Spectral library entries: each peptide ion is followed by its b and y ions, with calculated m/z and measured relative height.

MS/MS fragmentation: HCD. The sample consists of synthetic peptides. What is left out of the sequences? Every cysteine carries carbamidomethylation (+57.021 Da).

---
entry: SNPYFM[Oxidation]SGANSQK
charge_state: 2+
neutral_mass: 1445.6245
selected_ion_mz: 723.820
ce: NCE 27
peaks:
  147.113: 2  # y1
  202.082: 8  # b2
  299.135: 3  # b3
  362.203: 2  # y3
  462.198: 2  # b4
  476.246: 2  # y4
  493.224: 2  # y9 2+
  574.756: 1  # y10 2+
  604.305: 4  # y6
  609.267: 1  # b5
  623.282: 100  # y11 2+
  680.304: 2  # y12 2+
  691.337: 8  # y7
  838.372: 10  # y8
  985.441: 17  # y9
  1148.504: 5  # y10
  1245.557: 9  # y11

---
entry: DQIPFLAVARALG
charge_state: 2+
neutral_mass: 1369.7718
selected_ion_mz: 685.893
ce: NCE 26
peaks:
  189.123: 1  # y2
  244.093: 100  # b2
  357.177: 26  # b3
  416.262: 3  # y4
  487.299: 6  # y5
  507.808: 37  # y10 2+
  564.350: 8  # y11 2+
  586.367: 7  # y6
  591.835: 4  # b11 2+
  601.298: 1  # b5
  657.404: 12  # y7
  714.382: 2  # b6
  770.488: 6  # y8
  785.419: 2  # b7
  917.557: 3  # y9
  1014.609: 77  # y10
  1127.693: 3  # y11
  1182.663: 2  # b11

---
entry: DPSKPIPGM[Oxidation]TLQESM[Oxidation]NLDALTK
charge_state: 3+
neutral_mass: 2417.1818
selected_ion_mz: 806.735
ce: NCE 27
peaks:
  147.113: 36  # y1
  213.087: 14  # b2
  248.160: 45  # y2
  300.119: 18  # b3
  361.245: 14  # y3
  428.214: 36  # b4
  432.282: 27  # y4
  461.239: 18  # y8 2+
  470.234: 14  # b9 2+
  520.758: 27  # b10 2+
  547.309: 32  # y5
  633.306: 18  # y11 2+
  638.351: 100  # b6
  705.850: 14  # b13 2+
  774.436: 41  # y7
  792.425: 14  # b8
  890.926: 45  # y16 2+
  921.471: 27  # y8
  936.448: 14  # b17 2+
  1008.503: 68  # y9
  1040.508: 41  # b10
  1137.546: 73  # y10
  1153.592: 23  # b11
  1265.604: 68  # y11

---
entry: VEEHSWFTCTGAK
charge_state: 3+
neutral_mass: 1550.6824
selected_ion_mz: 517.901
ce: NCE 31
peaks:
  147.113: 24  # y1
  218.150: 10  # y2
  229.118: 21  # b2
  248.114: 3  # b4 2+
  268.628: 2  # y5 2+
  275.171: 23  # y3
  319.152: 10  # y6 2+
  376.219: 35  # y4
  384.669: 6  # b6 2+
  392.687: 3  # y7 2+
  495.220: 12  # b4
  536.250: 56  # y5
  582.252: 15  # b5
  597.772: 42  # y10 2+
  637.297: 100  # y6
  662.293: 18  # y11 2+
  726.814: 57  # y12 2+
  768.331: 19  # b6
  784.366: 64  # y7
  915.400: 9  # b7
  970.445: 31  # y8
  1057.477: 44  # y9

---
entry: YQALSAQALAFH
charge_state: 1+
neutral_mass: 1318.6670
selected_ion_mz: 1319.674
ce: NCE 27
peaks:
  156.077: 23  # y1
  292.129: 14  # b2
  303.145: 24  # y2
  363.166: 30  # b3
  374.182: 36  # y3
  476.250: 20  # b4
  487.266: 55  # y4
  558.303: 77  # y5
  563.282: 10  # b5
  634.320: 28  # b6
  686.362: 44  # y6
  757.399: 44  # y7
  762.378: 40  # b7
  833.415: 100  # b8
  844.431: 54  # y8
  946.499: 79  # b9
  957.515: 23  # y9
  1017.536: 100  # b10
  1028.552: 36  # y10
  1164.605: 77  # b11

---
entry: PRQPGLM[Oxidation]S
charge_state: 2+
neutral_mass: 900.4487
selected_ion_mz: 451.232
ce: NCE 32
peaks:
  106.050: 7  # y1
  253.085: 24  # y2
  254.161: 22  # b2
  268.651: 28  # b5 2+
  325.193: 20  # b6 2+
  382.220: 20  # b3
  398.710: 17  # b7 2+
  520.244: 6  # y5
  536.294: 49  # b5
  649.378: 100  # b6
  796.413: 5  # b7

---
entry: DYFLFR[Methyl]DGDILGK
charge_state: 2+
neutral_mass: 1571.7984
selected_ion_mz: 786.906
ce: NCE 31
peaks:
  147.113: 19  # y1
  204.134: 78  # y2
  279.098: 21  # b2
  317.218: 33  # y3
  426.166: 16  # b3
  430.302: 20  # y4
  539.250: 4  # b4
  572.259: 5  # b9 2+
  574.327: 5  # y10 2+
  602.351: 8  # y6
  647.861: 14  # y11 2+
  717.378: 4  # y7
  729.393: 23  # y12 2+
  856.435: 4  # b6
  887.495: 5  # y8
  971.462: 10  # b7
  1028.484: 6  # b8
  1034.563: 10  # y9
  1143.510: 100  # b9
  1147.647: 9  # y10
  1256.595: 44  # b10
  1294.715: 5  # y11
  1369.679: 40  # b11
  1426.700: 18  # b12

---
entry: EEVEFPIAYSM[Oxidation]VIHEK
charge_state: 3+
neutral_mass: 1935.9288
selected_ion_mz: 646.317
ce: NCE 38
peaks:
  147.113: 7  # y1
  207.111: 12  # y3 2+
  259.092: 58  # b2
  276.155: 19  # y2
  358.161: 12  # b3
  413.214: 100  # y3
  430.221: 4  # y7 2+
  487.203: 7  # b4
  511.752: 4  # y8 2+
  526.298: 30  # y4
  547.271: 7  # y9 2+
  603.813: 3  # y10 2+
  625.367: 13  # y5
  634.272: 7  # b5
  652.339: 13  # y11 2+
  725.874: 2  # y12 2+
  731.325: 3  # b6
  772.402: 7  # y6
  790.395: 2  # y13 2+
  859.434: 22  # y7
  1022.498: 18  # y8
  1093.535: 33  # y9
  1206.619: 7  # y10
  1303.672: 4  # y11

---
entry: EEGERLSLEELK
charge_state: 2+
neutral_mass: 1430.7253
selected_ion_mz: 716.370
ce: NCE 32
peaks:
  147.113: 50  # y1
  259.092: 9  # b2
  260.197: 45  # y2
  389.239: 9  # y3
  494.295: 2  # y8 2+
  518.282: 6  # y4
  522.254: 6  # b9 2+
  586.775: 4  # b10 2+
  587.327: 16  # y10 2+
  601.258: 4  # b5
  631.366: 2  # y5
  651.849: 13  # y11 2+
  714.342: 3  # b6
  718.398: 6  # y6
  801.374: 7  # b7
  831.482: 3  # y7
  914.458: 21  # b8
  1043.500: 46  # b9
  1172.543: 100  # b10
  1285.627: 25  # b11
  1302.690: 3  # y11

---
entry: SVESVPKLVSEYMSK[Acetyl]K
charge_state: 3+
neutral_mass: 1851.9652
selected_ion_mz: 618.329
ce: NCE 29
peaks:
  147.113: 12  # y1
  159.113: 100  # y2 2+
  187.108: 39  # b2
  316.150: 6  # b3
  317.218: 10  # y2
  404.250: 14  # y3
  535.291: 15  # y4
  627.842: 3  # y10 2+
  676.368: 98  # y11 2+
  698.354: 17  # y5
  725.902: 13  # y12 2+
  769.418: 21  # y13 2+
  827.397: 7  # y6
  833.940: 85  # y14 2+
  840.483: 6  # b8
  914.429: 24  # y7
  1013.497: 14  # y8
  1126.581: 14  # y9
  1351.729: 12  # y11